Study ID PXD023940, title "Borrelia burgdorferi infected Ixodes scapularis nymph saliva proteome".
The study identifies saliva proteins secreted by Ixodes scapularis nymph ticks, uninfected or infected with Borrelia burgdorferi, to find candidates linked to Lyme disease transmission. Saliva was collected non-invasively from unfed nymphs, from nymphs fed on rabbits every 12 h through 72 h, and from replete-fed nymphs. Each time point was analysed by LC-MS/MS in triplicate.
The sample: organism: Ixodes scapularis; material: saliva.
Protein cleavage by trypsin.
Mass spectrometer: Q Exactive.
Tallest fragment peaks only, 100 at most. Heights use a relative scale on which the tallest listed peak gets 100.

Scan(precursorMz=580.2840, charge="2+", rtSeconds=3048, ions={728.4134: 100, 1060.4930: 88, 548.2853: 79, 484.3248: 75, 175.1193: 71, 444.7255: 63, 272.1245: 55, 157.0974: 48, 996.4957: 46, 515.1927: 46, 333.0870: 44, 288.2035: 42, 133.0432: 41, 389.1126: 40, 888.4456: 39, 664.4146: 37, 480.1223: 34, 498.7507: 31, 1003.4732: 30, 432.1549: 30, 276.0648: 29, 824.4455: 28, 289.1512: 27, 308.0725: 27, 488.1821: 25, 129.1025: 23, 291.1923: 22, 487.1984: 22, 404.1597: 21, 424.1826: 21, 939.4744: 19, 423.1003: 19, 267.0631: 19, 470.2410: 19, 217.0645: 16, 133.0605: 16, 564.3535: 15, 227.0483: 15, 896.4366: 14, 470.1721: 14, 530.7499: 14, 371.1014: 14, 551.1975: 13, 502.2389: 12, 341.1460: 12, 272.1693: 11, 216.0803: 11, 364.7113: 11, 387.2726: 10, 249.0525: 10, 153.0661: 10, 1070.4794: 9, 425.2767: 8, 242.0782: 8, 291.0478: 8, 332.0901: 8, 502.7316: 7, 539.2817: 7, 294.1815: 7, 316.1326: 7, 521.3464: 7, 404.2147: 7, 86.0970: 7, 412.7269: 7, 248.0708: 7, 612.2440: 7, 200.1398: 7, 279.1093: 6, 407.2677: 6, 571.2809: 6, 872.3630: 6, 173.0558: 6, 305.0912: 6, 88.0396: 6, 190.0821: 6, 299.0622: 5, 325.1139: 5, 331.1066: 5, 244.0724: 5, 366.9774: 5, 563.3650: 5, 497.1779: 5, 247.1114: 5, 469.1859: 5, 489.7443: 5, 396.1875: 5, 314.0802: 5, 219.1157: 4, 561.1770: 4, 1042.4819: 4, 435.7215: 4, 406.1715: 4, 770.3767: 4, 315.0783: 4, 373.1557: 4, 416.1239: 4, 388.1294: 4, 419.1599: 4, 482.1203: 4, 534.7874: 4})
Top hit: VGDC[+57.0215]M[+15.9949]PPVLR (99%)
Mods: carbamidomethylation on C4 and oxidation on M5
Error: +0.8 ppm
Bonds covered: 9 of 9
Residues the ladder does not order: none
Peak identities: {"y(6)": 728.4134, "y(9)": 1060.4930, "precursor-64^2": 548.2853, "y(4)": 484.3248, "y(1)": 175.1193, "y(7)^2": 444.7255, "b(3)": 272.1245, "b(2)": 157.0974, "y(9)-64": 996.4957, "b(5)-64": 515.1927, "GDC[+57.0215] internal": 333.0870, "y(2)": 288.2035, "immonium C(cam)": 133.0432, "y(7)": 888.4456, "y(6)-64": 664.4146, "GDC[+57.0215]M[+15.9949] internal": 480.1223, "y(9)-64^2": 498.7507, "y(8)": 1003.4732, "b(4)": 432.1549, "DC[+57.0215] internal": 276.0648, "y(7)-64": 824.4455, "C[+57.0215]M[+15.9949] internal": 308.0725, "a(2)": 129.1025, "y(5)^2": 291.1923, "a(4)": 404.1597, "y(8)-64": 939.4744, "DC[+57.0215]M[+15.9949] internal": 423.1003, "y(8)-64^2": 470.2410, "y(5)-17": 564.3535, "y(9)^2": 530.7499, "y(8)^2": 502.2389, "y(6)^2": 364.7113, "y(3)": 387.2726, "PPV internal": 294.1815, "immonium L/I": 86.0970, "y(7)-64^2": 412.7269, "DC[+57.0215]-28 internal": 248.0708, "b(6)-64": 612.2440, "PPVL internal": 407.2677, "precursor-18^2": 571.2809, "b(8)": 872.3630, "GD internal": 173.0558, "immonium D": 88.0396, "b(5)-18": 561.1770, "y(9)-18": 1042.4819}